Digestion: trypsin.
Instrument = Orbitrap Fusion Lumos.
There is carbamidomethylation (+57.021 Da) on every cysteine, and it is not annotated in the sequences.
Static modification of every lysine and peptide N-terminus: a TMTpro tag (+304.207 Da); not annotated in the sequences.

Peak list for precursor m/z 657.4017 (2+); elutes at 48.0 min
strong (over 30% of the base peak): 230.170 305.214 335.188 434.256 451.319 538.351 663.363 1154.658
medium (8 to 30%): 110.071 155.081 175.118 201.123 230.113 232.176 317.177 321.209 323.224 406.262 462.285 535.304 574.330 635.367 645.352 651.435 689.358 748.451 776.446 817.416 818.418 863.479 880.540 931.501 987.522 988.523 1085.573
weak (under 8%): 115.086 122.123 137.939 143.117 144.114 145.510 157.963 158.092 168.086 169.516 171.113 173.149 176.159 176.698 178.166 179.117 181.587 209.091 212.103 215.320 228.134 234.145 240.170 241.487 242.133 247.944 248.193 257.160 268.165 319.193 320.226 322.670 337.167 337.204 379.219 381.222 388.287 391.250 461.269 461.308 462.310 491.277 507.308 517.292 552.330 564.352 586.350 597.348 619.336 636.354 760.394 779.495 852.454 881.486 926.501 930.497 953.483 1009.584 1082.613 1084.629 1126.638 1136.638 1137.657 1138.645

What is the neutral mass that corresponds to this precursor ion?
It is 1312.789 Da, since (m/z − 1.00728) × 2 gives that value.

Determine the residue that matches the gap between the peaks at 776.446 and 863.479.
The residue matching the gap of 87.033 is serine (S), residue mass 87.032.

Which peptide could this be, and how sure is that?
Q[+0.9840]TGALSK
Confidence: 95%

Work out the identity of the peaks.
451.319 y1, 538.351 y2, 651.435 y3, 779.495 y5, 880.540 y6, 434.256 b1, 535.304 b2, 663.363 b4, 776.446 b5, 863.479 b6, 517.292 b2-H2O, 645.352 b4-H2O, 406.262 a1, 507.308 a2, 635.367 a4, 748.451 a5, 212.103 internal-TGA-H2O, 230.113 internal-TGA, 305.214 whole tag

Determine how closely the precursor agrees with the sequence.
Calculated m/z: 657.3997; error: +3.1 ppm.